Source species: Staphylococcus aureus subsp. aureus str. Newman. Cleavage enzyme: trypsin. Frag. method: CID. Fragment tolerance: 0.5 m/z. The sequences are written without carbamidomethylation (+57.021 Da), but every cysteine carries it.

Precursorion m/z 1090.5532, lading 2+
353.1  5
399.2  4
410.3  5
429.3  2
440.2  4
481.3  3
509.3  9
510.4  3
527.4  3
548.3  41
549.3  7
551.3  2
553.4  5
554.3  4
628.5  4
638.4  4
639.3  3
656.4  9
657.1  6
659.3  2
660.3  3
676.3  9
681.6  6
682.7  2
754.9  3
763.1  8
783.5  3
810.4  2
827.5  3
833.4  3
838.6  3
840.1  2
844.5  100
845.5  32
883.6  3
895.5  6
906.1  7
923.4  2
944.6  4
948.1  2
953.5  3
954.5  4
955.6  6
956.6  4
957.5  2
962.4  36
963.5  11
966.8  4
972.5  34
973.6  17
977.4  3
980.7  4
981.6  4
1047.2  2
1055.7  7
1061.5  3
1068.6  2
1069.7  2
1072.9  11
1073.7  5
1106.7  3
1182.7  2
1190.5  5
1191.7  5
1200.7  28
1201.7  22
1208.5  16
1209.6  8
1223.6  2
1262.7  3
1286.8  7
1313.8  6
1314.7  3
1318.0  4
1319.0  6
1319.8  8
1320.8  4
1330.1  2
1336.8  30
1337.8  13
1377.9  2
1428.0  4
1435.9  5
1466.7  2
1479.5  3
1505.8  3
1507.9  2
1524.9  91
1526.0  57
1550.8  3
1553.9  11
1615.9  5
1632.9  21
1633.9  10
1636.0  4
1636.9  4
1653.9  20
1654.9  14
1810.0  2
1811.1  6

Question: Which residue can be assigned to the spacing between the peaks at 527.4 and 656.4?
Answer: They sit 129.0 apart, and that matches glutamate (E) (residue mass 129.0).

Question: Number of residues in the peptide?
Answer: Number of residues: 19.

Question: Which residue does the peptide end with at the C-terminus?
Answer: That is arginine (R).

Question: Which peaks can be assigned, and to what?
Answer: 353.1: b(3)-H2O, 410.3: b(4)-H2O, 509.3: b(5)-H2O, 527.4: b(5), 548.3: y(4), 549.3: y(4) M+1, 638.4: b(6)-H2O, 656.4: b(6), 659.3: y(5)-NH3, 676.3: y(5), 763.1: y(13)^2, 844.5: y(7), 845.5: y(7) M+1, 954.5: y(8)-H2O, 955.6: y(8)-NH3, 956.6: y(8)-NH3 M+1, 962.4: y(17)^2 or b(9)-H2O, 972.5: y(8), 973.6: y(8) M+1, 1068.6: y(9)-NH3, 1182.7: y(10)-H2O, 1200.7: y(10), 1201.7: y(10) M+1, 1208.5: b(11), 1209.6: b(11) M+1, 1313.8: y(11), 1314.7: y(11) M+1, 1336.8: b(12), 1337.8: b(12) M+1, 1507.9: y(13)-NH3, 1524.9: y(13), 1526.0: y(13) M+1, 1615.9: b(15)-NH3, 1632.9: b(15), 1633.9: b(15) M+1, 1653.9: y(14), 1654.9: y(14) M+1, 1810.0: y(16)

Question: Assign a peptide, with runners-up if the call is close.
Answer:
1. EQLGVEPNIDIQPAQPFER (99%)

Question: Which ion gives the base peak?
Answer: m/z 844.5 corresponds to y(7), i.e. the last 7 residues (PAQPFER), charge 1+.

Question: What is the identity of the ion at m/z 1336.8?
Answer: The peak at m/z 1336.8 is b(12): the first 12 residues (EQLGVEPNIDIQ), charge 1+.